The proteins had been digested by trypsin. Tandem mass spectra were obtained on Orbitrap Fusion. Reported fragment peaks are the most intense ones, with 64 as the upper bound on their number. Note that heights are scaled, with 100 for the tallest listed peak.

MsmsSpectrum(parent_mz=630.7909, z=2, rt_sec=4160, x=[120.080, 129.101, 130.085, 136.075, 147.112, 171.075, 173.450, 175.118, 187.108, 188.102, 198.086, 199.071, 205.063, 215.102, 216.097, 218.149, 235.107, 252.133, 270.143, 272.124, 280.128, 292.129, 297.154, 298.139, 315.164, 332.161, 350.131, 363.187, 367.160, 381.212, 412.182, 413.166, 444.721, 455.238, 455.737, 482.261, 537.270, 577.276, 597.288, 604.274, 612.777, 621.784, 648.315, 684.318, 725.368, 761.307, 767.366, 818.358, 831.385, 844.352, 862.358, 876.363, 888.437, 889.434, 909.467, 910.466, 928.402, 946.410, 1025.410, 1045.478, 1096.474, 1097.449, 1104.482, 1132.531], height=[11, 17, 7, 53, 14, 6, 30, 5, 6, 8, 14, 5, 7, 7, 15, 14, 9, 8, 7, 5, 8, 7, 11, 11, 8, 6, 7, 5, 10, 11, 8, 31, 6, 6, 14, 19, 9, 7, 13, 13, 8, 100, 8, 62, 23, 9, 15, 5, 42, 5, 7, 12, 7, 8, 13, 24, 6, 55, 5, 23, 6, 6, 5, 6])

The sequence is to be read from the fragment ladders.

The precursor m/z of 630.7909 at charge 2+ translates to a neutral mass of 1259.567 Da.

y ions, from the C-terminus, starting at water plus a proton (19.018):
y1 147.112: +128.094 = K
y2 218.149: +71.037 = A
y3 381.212: +163.063 = Y
y4 482.261: +101.049 = T
y5 597.288: +115.027 = D
y6 684.318: +87.030 = S
y7 831.385: +147.067 = F
y8 946.410: +115.025 = D
y9 1045.478: +99.068 = V
Going from the last y ion to the whole peptide (MH+): 215.10 = a gap that could be N + T, or Q + S

From the N-terminus, the b series, with one proton (1.007) as its origin:
b2 216.097: +215.090 = a gap that could be N + T, or Q + S
b3 315.164: +99.067 = V

Putting the steps together: [gap 215.090]VDFSDTYAK. This is not a full sequence.

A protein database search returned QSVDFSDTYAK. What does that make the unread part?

215.090 Da is QS, whose residues add up to 215.091.
Its calculated mass is 1259.567 Da, and the precursor gives 1259.567.

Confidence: 99%
Fragment matches:
147.112: y_1 +K
218.149: y_2 +A
381.212: y_3 +Y
482.261: y_4 +T
597.288: y_5 +D
684.318: y_6 +S
831.385: y_7 +F
946.410: y_8 +D
1045.478: y_9 +V
216.097: b_2 +QS
315.164: b_3 +V
129.101: y_1-H2O
130.085: y_1-NH3
928.402: y_8-H2O
198.086: b_2-H2O
199.071: b_2-NH3
297.154: b_3-H2O
298.139: b_3-NH3
412.182: b_4-H2O
413.166: b_4-NH3
761.307: b_7-H2O
862.358: b_8-H2O
1025.410: b_9-H2O
1097.449: b_10-NH3
188.102: a_2
621.784: p-H2O++
187.108: internal-SV
215.102: internal-VD
235.107: internal-FS
350.131: internal-DFS
120.080: Imm-F
136.075: Imm-Y